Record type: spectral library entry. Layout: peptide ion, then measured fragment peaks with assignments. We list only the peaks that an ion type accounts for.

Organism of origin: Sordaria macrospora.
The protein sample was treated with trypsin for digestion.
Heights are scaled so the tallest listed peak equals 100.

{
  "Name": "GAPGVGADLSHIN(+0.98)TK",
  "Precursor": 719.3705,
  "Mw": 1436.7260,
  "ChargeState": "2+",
  "mz": [101.0700, 110.0714, 127.0867, 129.0656, 129.1023, 130.0863, 147.1128, 155.0815, 208.1075, 226.1190, 230.1494, 244.0932, 248.1600, 254.1495, 283.1402, 311.1702, 354.2133, 363.1863, 382.2082, 439.2289, 453.2099, 476.2703, 497.2341, 578.3054, 606.8121, 613.3272, 646.3365, 655.3399, 700.3604, 813.4465, 928.4717, 999.5088, 1038.5195, 1056.5364, 1155.6033, 1190.5759, 1212.6191],
  "intensity": [4, 2, 3, 2, 11, 3, 7, 35, 5, 3, 5, 3, 44, 26, 17, 6, 21, 16, 18, 2, 3, 10, 12, 6, 5, 12, 11, 96, 16, 21, 25, 16, 7, 100, 14, 6, 22],
  "assignment": ["a2", "immonium H", "internal PG-CO", "b2", "y1-H2O", "y1-NH3", "y1", "internal PG", "b3-H2O", "b3", "y2-H2O", "internal GAD", "y2", "internal PGV", "b4", "internal PGVG", "a5", "y3", "b5", "b6", "internal DLSH", "y4", "internal PGVGAD", "y11^2+", "y12^2+", "y5", "y13-H2O^2+", "y13^2+", "y6", "y7", "y8", "y9", "y10-H2O", "y10", "y11", "b13", "y12"]
}
Estimated confidence: 99%

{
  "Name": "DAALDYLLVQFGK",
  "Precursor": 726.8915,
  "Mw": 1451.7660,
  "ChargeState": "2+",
  "mz": [120.0811, 129.1024, 130.0865, 136.0756, 147.1132, 157.1333, 159.0766, 185.1281, 187.0712, 201.1233, 204.1345, 228.1351, 229.1173, 258.1084, 277.1548, 279.0973, 300.1553, 341.2188, 351.2032, 371.1934, 390.2405, 392.1808, 461.2494, 462.2333, 463.2183, 468.2090, 479.2601, 486.2188, 505.2635, 578.3298, 649.2805, 691.4150, 762.3612, 804.5004, 875.4508, 967.5665, 1082.5845, 1195.6715, 1266.7000],
  "intensity": [7, 8, 2, 10, 6, 12, 30, 11, 89, 3, 16, 3, 3, 100, 7, 8, 15, 7, 33, 11, 2, 25, 15, 25, 3, 2, 37, 6, 14, 45, 7, 40, 3, 38, 3, 35, 68, 23, 6],
  "assignment": ["immonium F", "y1-H2O", "y1-NH3", "immonium Y", "y1", "internal AL-CO", "a2", "internal AL", "b2", "internal LD-CO", "y2", "internal VQ", "internal LD", "b3", "internal YL", "internal DY", "internal ALD", "internal LVQ", "y3", "b4", "internal YLL", "internal LDY", "y4-H2O", "y4-NH3", "internal ALDY", "b5-H2O", "y4", "b5", "internal LDYL", "y5", "b6", "y6", "b7", "y7", "b8", "y8", "y9", "y10", "y11"]
}
Estimated confidence: 99%

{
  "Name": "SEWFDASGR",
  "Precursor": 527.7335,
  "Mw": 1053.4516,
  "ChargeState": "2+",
  "mz": [84.0447, 102.0553, 120.0807, 158.0928, 159.0915, 175.1189, 189.0868, 199.0702, 216.0989, 217.0819, 232.1411, 302.1476, 319.1724, 385.1509, 390.2096, 403.1601, 411.1817, 449.1831, 488.2106, 505.2366, 652.3047, 821.3541, 838.3840],
  "intensity": [2, 4, 5, 3, 100, 7, 41, 1, 1, 28, 5, 2, 11, 2, 46, 8, 11, 2, 1, 76, 96, 2, 70],
  "assignment": ["immonium E-H2O", "immonium E", "immonium F", "y1-NH3", "immonium W", "y1", "a2", "b2-H2O", "internal ASG", "b2", "y2", "y3-NH3", "y3", "b3-H2O", "y4", "b3", "y7-NH3^2+", "internal WFD", "y5-NH3", "y5", "y6", "y7-NH3", "y7"]
}
Estimated confidence: 99%

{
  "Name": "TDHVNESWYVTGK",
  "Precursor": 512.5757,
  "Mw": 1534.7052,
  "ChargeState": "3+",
  "mz": [110.0716, 129.1023, 130.0861, 136.0757, 147.1129, 159.0918, 173.1287, 186.1236, 187.1072, 201.1236, 204.1346, 209.1399, 217.0822, 235.1438, 237.1343, 246.1245, 253.0939, 263.1391, 274.1177, 287.1721, 305.1815, 322.1554, 336.1288, 350.1498, 352.1599, 354.1407, 368.6858, 386.2402, 404.2501, 425.2137, 435.1976, 437.1823, 453.2086, 480.2224, 549.2366, 550.2333, 567.3207, 668.2977, 679.2754, 696.2916, 753.3941, 755.3272, 765.3124, 783.3250, 840.4127, 951.3951, 969.3999],
  "intensity": [16, 26, 10, 53, 22, 100, 3, 8, 3, 5, 40, 3, 4, 15, 7, 5, 5, 8, 6, 5, 88, 8, 8, 7, 3, 37, 3, 8, 55, 6, 5, 3, 25, 4, 3, 5, 71, 6, 4, 31, 25, 4, 22, 23, 6, 5, 3],
  "assignment": ["immonium H", "y1-H2O", "y1-NH3", "immonium Y", "y1", "immonium W", "internal VT-CO", "y2-H2O", "y2-NH3", "internal VT", "y2", "internal HV-CO", "b2", "internal YV-CO", "internal HV", "internal SW-CO", "internal DH", "internal YV", "internal SW", "y3-H2O", "y3", "internal WY-CO", "b3-H2O", "internal WY", "internal DHV", "b3", "y6-NH3^2+", "y4-H2O", "y4", "a4", "b4-H2O", "internal SWY", "b4", "internal HVNE", "b5-H2O", "b5-NH3", "y5", "a6", "b6-NH3", "b6", "y6", "a7", "b7-H2O", "b7", "y7", "b8-H2O", "b8"]
}
Estimated confidence: 99%